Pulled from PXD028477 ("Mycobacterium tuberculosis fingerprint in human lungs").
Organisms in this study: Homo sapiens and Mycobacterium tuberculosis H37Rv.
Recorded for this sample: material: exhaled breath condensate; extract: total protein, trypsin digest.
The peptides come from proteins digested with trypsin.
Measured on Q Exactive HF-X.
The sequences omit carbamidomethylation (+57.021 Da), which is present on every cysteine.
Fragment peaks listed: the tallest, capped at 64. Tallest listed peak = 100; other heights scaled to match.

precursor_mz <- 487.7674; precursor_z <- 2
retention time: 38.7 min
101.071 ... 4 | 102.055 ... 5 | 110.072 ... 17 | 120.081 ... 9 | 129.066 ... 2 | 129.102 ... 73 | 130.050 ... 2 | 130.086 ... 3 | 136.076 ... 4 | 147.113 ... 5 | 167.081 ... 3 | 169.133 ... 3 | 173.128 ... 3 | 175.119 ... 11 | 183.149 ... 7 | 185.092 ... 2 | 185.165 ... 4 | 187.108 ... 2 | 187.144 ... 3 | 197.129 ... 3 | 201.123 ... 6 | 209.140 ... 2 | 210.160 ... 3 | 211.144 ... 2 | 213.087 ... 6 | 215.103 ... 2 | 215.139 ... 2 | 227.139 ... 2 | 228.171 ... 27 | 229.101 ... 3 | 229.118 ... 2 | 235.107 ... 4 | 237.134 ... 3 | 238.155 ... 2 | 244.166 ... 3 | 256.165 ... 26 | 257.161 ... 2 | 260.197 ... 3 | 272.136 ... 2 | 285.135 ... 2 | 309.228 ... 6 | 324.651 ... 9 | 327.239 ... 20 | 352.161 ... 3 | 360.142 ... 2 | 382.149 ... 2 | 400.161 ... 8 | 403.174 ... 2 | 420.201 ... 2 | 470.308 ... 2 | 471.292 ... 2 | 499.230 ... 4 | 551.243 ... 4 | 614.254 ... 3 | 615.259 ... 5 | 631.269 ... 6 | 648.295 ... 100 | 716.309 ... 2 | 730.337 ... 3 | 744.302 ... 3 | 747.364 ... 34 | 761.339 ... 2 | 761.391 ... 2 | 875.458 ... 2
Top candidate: VKVPMMNR
How sure: very strong, 99%
PTMs: none
Monoisotopic mass: 973.5201 Da
Error: +0.1 ppm
Bond coverage: 6 of 7
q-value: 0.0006
Protein: Alpha-1-antiproteinase (SERPINA1, P34955)
Residues: 238-245
Precursor neutral mass: 973.520 Da
Peptide ends: one end was not made by the enzyme
What each peak is: 169.133 internal-VP-CO, 175.119 y1, 197.129 internal-VP, 210.160 b2-H2O, 211.144 b2-NH3, 228.171 b2, 229.101 internal-PM, 272.136 y2-NH3, 309.228 b3-H2O, 324.651 y5++, 327.239 b3, 360.142 internal-PMM, 403.174 y3-NH3, 420.201 y3, 551.243 y4, 631.269 y5-NH3, 648.295 y5, 730.337 y6-NH3, 747.364 y6, 875.458 y7